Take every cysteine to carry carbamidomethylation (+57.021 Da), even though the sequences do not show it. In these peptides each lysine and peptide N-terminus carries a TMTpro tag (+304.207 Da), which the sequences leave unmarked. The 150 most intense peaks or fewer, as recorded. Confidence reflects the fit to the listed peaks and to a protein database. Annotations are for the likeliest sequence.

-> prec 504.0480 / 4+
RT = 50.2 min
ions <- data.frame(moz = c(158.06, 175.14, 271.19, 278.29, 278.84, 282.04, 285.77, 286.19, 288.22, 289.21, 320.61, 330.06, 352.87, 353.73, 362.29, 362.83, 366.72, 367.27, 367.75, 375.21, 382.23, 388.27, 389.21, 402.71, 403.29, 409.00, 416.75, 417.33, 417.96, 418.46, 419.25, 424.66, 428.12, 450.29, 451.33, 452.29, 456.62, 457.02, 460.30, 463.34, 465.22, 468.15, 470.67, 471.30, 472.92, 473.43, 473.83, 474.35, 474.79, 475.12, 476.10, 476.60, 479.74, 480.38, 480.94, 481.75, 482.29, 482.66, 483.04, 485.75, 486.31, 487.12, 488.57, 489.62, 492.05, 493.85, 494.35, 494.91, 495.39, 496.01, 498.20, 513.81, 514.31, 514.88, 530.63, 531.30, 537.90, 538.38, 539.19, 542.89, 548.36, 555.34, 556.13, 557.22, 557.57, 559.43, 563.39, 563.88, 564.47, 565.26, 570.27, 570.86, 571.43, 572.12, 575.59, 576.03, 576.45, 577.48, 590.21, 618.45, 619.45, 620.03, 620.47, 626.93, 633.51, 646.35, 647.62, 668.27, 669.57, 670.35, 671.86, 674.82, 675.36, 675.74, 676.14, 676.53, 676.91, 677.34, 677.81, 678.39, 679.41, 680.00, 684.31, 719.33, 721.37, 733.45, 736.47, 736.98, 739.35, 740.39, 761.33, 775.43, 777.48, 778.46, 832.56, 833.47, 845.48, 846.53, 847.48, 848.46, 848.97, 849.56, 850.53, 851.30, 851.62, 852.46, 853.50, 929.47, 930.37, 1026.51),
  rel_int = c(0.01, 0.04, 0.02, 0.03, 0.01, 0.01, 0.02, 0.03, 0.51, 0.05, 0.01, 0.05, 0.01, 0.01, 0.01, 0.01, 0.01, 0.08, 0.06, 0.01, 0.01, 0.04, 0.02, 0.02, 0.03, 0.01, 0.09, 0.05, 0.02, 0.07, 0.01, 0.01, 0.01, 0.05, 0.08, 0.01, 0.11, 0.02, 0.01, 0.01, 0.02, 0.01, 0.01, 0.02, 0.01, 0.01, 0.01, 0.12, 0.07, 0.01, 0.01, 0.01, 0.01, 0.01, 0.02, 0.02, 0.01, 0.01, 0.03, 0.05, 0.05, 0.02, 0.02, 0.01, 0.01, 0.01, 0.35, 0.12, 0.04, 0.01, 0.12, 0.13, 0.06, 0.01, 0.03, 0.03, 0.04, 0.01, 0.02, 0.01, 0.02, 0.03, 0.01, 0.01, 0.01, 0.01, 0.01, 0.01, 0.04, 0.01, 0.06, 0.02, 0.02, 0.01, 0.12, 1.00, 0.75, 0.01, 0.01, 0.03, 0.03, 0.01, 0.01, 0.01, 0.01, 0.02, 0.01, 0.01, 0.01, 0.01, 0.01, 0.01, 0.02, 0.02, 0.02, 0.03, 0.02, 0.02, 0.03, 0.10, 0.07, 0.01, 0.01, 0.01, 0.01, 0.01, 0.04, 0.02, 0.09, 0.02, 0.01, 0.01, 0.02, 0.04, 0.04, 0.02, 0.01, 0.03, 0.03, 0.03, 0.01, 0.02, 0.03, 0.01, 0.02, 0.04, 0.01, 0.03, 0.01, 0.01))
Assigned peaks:
175.14 y1
288.22 y2
403.29 y3
646.35 y6
832.56 y8
416.75 y8 2+
929.47 y9
513.81 y10 2+
555.34 b2
494.35 b3 2+
576.03 b11 3+
833.47 y8 iso1
930.37 y9 iso1
Proposed sequence: LHKPPADSGVDLR - 0.99
Calculated mass: 2012.1664 Da; Precursor error: -1.7 ppm; Matched intensity: 35%; Bond coverage: 8 of 12; Protein: Monocarboxylate transporter 4 (SLC16A3, O15427); Position in protein: 429-441; Species: Homo sapiens; Observed mass: 2012.163 Da; Stretches of unproven order: L1-H2, A6-D7, S8-V10

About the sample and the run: The analysed material came from Homo sapiens. Proteins were digested with trypsin. Run on Orbitrap Fusion Lumos, fragmented with CID. Fragment masses are of low resolution, good to about 0.5 m/z.